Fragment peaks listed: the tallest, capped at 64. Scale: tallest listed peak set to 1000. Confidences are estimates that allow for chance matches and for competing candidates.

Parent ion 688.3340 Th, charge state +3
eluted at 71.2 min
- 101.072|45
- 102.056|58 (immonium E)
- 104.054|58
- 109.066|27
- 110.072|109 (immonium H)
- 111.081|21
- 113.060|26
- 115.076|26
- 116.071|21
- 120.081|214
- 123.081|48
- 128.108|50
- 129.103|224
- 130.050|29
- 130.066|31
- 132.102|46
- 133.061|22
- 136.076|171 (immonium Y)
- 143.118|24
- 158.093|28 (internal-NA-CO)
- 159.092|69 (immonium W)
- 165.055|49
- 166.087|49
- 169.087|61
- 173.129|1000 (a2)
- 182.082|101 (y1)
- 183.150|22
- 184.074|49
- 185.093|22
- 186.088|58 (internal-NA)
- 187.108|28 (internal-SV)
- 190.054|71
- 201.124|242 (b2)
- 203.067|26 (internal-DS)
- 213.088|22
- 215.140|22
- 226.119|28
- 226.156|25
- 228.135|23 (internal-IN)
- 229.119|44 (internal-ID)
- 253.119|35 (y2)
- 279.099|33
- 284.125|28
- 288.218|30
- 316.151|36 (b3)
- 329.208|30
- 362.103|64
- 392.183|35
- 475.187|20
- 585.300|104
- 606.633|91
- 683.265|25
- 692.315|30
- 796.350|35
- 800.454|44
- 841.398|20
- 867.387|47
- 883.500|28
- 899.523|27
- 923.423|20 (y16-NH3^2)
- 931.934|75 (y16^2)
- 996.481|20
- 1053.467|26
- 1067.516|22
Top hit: SIDSVEDHLAWSKDINAY (0.90)
Modifications: none | Calculated mass: 2061.9643 Da | Precursor error: +7.7 ppm | Explained intensity: 50% | Cleavages seen: 4 of 17 | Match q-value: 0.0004 | From protein: Peroxiredoxin-6 (Prdx6, O08709) | Protein's organism: Mus musculus | Measured neutral mass: 2061.980 Da

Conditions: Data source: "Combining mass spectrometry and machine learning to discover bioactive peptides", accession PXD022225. Species: Mus musculus. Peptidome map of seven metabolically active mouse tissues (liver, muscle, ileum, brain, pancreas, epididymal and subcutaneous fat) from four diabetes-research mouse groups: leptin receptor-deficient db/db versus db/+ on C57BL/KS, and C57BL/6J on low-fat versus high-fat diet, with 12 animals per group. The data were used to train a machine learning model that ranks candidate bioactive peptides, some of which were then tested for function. Data were acquired on peptides that had not been treated with a protease. Peptide fragmentation: HCD.